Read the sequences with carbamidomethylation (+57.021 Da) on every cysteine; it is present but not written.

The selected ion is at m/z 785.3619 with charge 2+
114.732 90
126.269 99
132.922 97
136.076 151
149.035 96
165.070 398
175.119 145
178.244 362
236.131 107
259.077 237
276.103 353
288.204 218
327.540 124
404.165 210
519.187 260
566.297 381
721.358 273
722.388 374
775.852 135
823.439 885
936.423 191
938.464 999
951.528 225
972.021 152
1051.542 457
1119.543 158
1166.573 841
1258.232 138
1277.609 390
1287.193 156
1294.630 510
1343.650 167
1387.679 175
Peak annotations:
m/z 288.204: y2 +RI
m/z 566.297: y4 +YD
m/z 722.388: y6 +GV
m/z 823.439: y7 +T
m/z 938.464: y8 +D
m/z 1051.542: y9 +I
m/z 1166.573: y10 +D
m/z 1294.630: y11 +Q
m/z 276.103: b2 +M[+15.9949]Q
m/z 404.165: b3 +Q
m/z 519.187: b4 +D
m/z 1277.609: y11-NH3
m/z 259.077: b2-NH3
m/z 136.076: Y immonium
Peptide candidates:
  M[+15.9949]QQDIDTGVYDRI (0.99)
Modifications: oxidation on M1; Formula: C65H104N18O25S; Calculated monoisotopic mass: 1568.7141 Da; Mass error: -3.1 ppm; Backbone bonds with an ion: 8 of 12; Protein match: Very long-chain fatty acid transport protein (acs-22, Q18916); Protein positions: 643-655; Species: Caenorhabditis elegans

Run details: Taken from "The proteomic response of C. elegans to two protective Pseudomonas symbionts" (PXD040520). The material is from Caenorhabditis elegans. The sample: material: whole body; genotype: wild type; treatment: Pseudomonas lurida MYb11; time: 12 h post L4 (young adult); medium: peptone-free medium plates. Digest: trypsin. The spectra come from Orbitrap Fusion Lumos, and fragmentation was by HCD.